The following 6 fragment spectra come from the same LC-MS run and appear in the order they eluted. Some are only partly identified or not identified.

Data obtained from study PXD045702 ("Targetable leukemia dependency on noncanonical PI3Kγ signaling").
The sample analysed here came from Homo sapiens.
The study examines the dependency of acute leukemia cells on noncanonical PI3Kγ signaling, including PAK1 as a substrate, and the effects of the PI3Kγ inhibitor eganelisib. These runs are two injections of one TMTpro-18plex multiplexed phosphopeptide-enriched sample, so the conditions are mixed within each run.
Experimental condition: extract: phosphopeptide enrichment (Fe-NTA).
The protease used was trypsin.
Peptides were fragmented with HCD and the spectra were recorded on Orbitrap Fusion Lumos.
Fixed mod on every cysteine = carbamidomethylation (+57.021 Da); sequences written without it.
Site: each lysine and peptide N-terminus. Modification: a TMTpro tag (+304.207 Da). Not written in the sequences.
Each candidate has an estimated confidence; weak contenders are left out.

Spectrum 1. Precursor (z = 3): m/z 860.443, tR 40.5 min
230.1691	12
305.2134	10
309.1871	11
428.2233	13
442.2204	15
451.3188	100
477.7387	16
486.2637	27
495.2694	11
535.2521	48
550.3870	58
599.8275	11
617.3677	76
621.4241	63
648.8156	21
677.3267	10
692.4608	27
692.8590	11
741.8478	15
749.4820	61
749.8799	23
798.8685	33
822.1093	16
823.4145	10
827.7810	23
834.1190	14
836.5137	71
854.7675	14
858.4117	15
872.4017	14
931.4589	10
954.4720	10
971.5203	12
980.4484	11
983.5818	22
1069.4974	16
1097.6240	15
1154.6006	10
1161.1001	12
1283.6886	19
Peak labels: 451.32 = y1 +K; 550.39 = y2 +V; 621.42 = y3 +A; 692.46 = y4 +A; 749.48 = y5 +G; 836.51 = y6 +S; 983.58 = y7 +F; 1097.62 = y8 +N; 1283.69 = y10 +GE; 442.22 = b5++; 954.47 = b6 +A; 477.74 = b6++; 1069.50 = b7 +D; 535.25 = b7++; 648.82 = b9++ +VQ; 677.33 = b10++ +G; 741.85 = b11++ +E; 798.87 = b12++ +N; 872.40 = b13++ +F; 617.37 = b3-H3PO4; 309.19 = b3-H3PO4++; 971.52 = b7-H3PO4; 486.26 = b7-H3PO4++; 599.83 = b9-H3PO4++; 692.86 = b11-H3PO4++; 749.88 = b12-H3PO4++; 823.41 = b13-H3PO4++; 827.78 = parent-H3PO4+++; 854.77 = parent-NH3+++; 305.21 = cleaved tag
Suggested sequence: RSS[Phospho]PAADVQGENFSGAAVK
Conf.: favoured
Other candidates: RS[Phospho]SPAADVQGENFSGAAVK (outside chance)
Localization is not certain.
Source protein: Isoform 3 of Leukocyte immunoglobulin-like receptor subfamily B member 4 (LILRB4, Q8NHJ6-3)

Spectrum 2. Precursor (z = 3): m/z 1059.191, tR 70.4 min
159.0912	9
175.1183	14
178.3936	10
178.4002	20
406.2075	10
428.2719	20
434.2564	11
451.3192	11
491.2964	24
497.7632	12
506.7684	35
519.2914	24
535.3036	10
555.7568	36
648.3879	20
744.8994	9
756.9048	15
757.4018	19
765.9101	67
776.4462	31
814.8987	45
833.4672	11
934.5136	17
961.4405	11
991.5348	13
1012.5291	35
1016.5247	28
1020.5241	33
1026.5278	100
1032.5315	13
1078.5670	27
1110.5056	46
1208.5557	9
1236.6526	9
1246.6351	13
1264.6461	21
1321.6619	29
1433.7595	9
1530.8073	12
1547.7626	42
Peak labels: 175.12 = y1 +R; 428.27 = y3 +PR; 1110.51 = y9; 555.76 = y9++; 814.90 = y15++; 434.26 = b1 +E; 535.30 = b2 +T; 648.39 = b3 +I; 776.45 = b4 +Q; 833.47 = b5 +G; 934.51 = b6 +T; 991.53 = b7 +G; 1078.57 = b8 +S; 1264.65 = b9 +W; 1321.66 = b10 +G; 1547.76 = b12 +PE; 1012.53 = y9-H3PO4; 506.77 = y9-H3PO4++; 1433.76 = y14-H3PO4; 1530.81 = y15-H3PO4; 765.91 = y15-H3PO4++; 1246.64 = b9-H2O; 1236.65 = a9; 1026.53 = parent-H3PO4+++; 406.21 = int(PPGPG); 519.29 = int(PPGPGI); 159.09 = immonium W
Suggested sequence: ETIQGTGSWGPEPPGPGIPPAYSS[Phospho]PRR
Conf.: favoured
Other candidates: ETIQGTGSWGPEPPGPGIPPAYS[Phospho]SPRR (outside chance)
Localization is not certain.
Source protein: Sentrin-specific protease 3 (SENP3, Q9H4L4)

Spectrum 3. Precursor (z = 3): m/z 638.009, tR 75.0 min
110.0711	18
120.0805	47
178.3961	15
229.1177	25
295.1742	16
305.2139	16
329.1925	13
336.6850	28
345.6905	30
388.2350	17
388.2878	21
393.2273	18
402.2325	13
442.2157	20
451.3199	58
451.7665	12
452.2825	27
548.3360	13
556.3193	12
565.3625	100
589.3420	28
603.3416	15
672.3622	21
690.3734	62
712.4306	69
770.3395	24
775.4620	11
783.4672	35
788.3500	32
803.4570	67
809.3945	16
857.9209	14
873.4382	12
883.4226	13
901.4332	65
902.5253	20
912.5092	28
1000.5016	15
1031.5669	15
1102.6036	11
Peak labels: 451.32 = y1 +K; 565.36 = y2 +N; 712.43 = y3 +F; 783.47 = y4 +A; 912.51 = y5 +E; 788.35 = b4; 901.43 = b5 +L; 1000.50 = b6 +V; 548.34 = y2-NH3; 603.34 = b3-H3PO4; 690.37 = b4-H3PO4; 770.34 = b4-H2O; 803.46 = b5-H3PO4; 883.42 = b5-H2O; 902.53 = b6-H3PO4; 1031.57 = b7-H3PO4; 1102.60 = b8-H3PO4; 873.44 = a5; 229.12 = int(VE); 120.08 = immonium F; 305.21 = cleaved tag
Suggested sequence: T[Phospho]QSSLVEAFNK
Conf.: favoured
Other candidates: TQS[Phospho]SLVEAFNK (outside chance)
Localization is not certain.
Source protein: Zinc finger protein 687 (ZNF687, Q8N1G0)

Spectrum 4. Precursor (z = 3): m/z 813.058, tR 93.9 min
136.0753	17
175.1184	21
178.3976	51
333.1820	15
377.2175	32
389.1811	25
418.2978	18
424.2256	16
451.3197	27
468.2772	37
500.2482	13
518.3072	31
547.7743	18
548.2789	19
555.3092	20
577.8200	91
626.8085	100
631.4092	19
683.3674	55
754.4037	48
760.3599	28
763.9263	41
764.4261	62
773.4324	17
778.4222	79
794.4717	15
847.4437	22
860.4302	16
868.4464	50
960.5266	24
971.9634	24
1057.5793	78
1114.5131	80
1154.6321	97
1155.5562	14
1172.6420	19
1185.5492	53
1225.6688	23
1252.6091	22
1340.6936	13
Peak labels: 175.12 = y1 +R; 518.31 = y4 +PFV; 778.42 = y6 +PY; 1155.56 = y9 +PLS[Phospho]; 1252.61 = y10 +P; 626.81 = y10++; 468.28 = b1 +Y; 555.31 = b2 +S; 683.37 = b3 +Q; 754.40 = b4 +A; 868.45 = b5 +N; 1114.51 = b7 +MD; 1185.55 = b8 +A; 847.44 = y7-H3PO4; 424.23 = y7-H3PO4++; 960.53 = y8-H3PO4; 1057.58 = y9-H3PO4; 1154.63 = y10-H3PO4; 577.82 = y10-H3PO4++; 1225.67 = y11-H3PO4; 1340.69 = y12-H3PO4; 136.08 = immonium Y
Suggested sequence: YSQANMDAPPLS[Phospho]PYPFVR
Conf.: secure
Theoretical neutral mass: 2436.1510 Da
Cleavages seen: 11 of 17
Source protein: Retinoblastoma-like protein 2 (RBL2, Q08999)

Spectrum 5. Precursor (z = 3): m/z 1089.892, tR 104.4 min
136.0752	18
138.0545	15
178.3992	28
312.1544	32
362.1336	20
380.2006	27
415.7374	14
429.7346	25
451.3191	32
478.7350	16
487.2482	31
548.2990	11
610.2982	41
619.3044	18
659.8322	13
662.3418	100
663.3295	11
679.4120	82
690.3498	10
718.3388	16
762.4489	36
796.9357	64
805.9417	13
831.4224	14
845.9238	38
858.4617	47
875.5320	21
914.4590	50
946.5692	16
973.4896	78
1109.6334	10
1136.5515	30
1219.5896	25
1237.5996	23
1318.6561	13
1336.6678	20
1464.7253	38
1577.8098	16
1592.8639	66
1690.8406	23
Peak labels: 451.32 = y1 +K; 679.41 = y3 +PM; 1690.84 = y12; 845.92 = y12++; 548.30 = b2 +NE; 662.34 = b3 +N; 858.46 = b5 +PV; 973.49 = b6 +D; 1136.55 = b7 +Y; 1237.60 = b8 +T; 1336.67 = b9 +V; 1464.73 = b10 +Q; 1577.81 = b11 +I; 762.45 = y4-H3PO4; 875.53 = y5-H3PO4; 946.57 = y6-H3PO4; 1109.63 = y7-H3PO4; 1592.86 = y12-H3PO4; 796.94 = y12-H3PO4++; 1219.59 = b8-H2O; 1318.66 = b9-H2O; 312.15 = int(PVD); 136.08 = immonium Y
Suggested sequence: NENPVDYTVQIPPSTTYAIT[Phospho]PMK
Conf.: secure
Theoretical neutral mass: 3266.6431 Da
Cleavages seen: 11 of 22
Source protein: Interleukin enhancer-binding factor 3 (ILF3, Q12906)

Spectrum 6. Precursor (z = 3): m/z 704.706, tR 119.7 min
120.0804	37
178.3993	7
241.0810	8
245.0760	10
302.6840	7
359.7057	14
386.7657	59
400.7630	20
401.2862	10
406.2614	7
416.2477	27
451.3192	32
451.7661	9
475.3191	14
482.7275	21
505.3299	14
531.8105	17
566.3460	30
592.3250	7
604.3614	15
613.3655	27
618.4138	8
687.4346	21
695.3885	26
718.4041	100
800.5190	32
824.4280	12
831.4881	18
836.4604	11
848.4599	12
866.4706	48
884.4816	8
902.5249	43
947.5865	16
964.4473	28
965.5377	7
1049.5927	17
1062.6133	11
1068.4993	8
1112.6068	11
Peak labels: 401.29 = y3 +ILR; 613.37 = y5 +PD; 964.45 = y8 +PSS[Phospho]; 482.73 = y8++; 475.32 = b2 +GI; 604.36 = b3 +E; 718.40 = b4 +N; 831.49 = b5 +L; 902.52 = b6 +A; 1049.59 = b7 +F; 866.47 = y8-H3PO4; 965.54 = y9-H3PO4; 1112.61 = y10-H3PO4; 592.33 = y11-H3PO4++; 120.08 = immonium F
Suggested sequence: GIENLAFVPSS[Phospho]PDILR
Conf.: probable
Other candidates: GIENLAFVPS[Phospho]SPDILR (outside chance)
Localization is not certain.
Theoretical neutral mass: 2111.0989 Da
Cleavages seen: 9 of 15
Source protein: Solute carrier organic anion transporter family member 4C1 (SLCO4C1, Q6ZQN7)